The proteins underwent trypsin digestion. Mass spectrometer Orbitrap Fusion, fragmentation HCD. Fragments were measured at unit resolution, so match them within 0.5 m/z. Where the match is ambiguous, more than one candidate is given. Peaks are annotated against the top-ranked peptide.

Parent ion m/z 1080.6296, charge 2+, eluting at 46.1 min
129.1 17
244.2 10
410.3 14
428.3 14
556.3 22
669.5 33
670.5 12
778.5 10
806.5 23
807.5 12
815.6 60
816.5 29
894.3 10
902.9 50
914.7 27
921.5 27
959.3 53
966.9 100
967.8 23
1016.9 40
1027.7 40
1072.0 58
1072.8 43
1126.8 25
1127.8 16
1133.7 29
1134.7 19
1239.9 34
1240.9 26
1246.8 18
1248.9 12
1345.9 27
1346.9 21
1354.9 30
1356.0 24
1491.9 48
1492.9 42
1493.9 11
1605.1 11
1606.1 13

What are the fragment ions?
{"y_2 +PK": 244.2, "y_8": 815.6, "y_9 +V": 914.7, "y_10 +L": 1027.7, "y_11 +V": 1126.8, "y_12 +L": 1239.9, "y_13 +D": 1354.9, "y_14 +H": 1491.9, "y_15 +I": 1605.1, "y_18^2+ +KAQ": 966.9, "b_4": 428.3, "b_5 +Q": 556.3, "b_6 +I": 669.5, "b_7 +H": 806.5, "b_8 +D": 921.5, "b_10 +LV": 1133.7, "b_11 +L": 1246.8, "b_12 +V": 1345.9, "b_18^2+": 959.3, "y_1-H2O": 129.1, "b_4-H2O": 410.3, "a_7": 778.5, "y_17^2+ or b_17^2+": 902.9, "prec-H2O^2+": 1072.0, "b_6 isotope": 670.5, "b_7 isotope": 807.5, "y_8 isotope": 816.5, "y_11 isotope": 1127.8, "b_10 isotope": 1134.7, "y_12 isotope": 1240.9, "b_12 isotope": 1346.9, "y_13 isotope": 1356.0, "y_14 isotope": 1492.9, "y_15 isotope": 1606.1}

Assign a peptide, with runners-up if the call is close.
  LDKAQIHDLVLVGGSTRIPK | 99%

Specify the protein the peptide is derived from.
Heat shock 70 kDa protein 1A (HSPA1A, P0DMV8), residues 326 to 345.

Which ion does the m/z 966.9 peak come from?
What appears at m/z 966.9 is y_18^2+, namely the last 18 residues (KAQIHDLVLVGGSTRIPK), charge 2+.